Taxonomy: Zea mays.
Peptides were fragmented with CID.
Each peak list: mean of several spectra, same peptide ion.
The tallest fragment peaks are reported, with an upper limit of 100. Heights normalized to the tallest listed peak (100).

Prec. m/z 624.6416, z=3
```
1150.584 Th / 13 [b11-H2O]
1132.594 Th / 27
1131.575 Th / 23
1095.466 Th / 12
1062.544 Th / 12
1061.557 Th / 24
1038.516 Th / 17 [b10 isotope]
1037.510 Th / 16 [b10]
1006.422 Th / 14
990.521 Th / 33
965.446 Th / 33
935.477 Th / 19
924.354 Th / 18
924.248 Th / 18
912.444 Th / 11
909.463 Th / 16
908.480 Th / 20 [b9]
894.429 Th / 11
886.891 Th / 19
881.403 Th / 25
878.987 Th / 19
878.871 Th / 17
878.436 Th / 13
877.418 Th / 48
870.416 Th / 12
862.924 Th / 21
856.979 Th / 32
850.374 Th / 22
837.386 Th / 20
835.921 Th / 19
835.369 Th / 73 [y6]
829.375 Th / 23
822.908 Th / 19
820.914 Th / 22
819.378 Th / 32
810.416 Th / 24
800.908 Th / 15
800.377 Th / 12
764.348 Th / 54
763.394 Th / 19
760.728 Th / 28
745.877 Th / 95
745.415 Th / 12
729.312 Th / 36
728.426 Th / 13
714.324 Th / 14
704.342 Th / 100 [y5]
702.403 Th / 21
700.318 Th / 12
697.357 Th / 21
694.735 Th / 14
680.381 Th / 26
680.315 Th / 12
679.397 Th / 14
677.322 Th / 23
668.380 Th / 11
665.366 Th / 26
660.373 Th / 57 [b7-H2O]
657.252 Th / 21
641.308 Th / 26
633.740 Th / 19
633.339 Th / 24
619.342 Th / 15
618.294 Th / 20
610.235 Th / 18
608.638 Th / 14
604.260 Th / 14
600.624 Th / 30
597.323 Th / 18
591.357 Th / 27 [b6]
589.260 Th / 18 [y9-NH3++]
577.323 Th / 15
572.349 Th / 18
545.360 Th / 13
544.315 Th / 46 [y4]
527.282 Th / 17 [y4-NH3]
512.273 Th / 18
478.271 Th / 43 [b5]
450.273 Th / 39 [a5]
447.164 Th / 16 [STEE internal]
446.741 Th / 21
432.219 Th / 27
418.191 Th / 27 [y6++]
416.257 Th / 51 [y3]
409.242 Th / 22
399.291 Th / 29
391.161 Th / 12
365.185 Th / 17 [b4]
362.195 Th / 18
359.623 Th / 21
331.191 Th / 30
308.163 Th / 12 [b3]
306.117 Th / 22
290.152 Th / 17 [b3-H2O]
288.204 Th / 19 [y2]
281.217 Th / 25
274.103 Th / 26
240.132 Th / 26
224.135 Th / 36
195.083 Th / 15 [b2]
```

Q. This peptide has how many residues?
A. Its length is 16 residues.

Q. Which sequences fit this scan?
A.
1) GHLGLLSTEEMC(+57.02)QQLR 0.99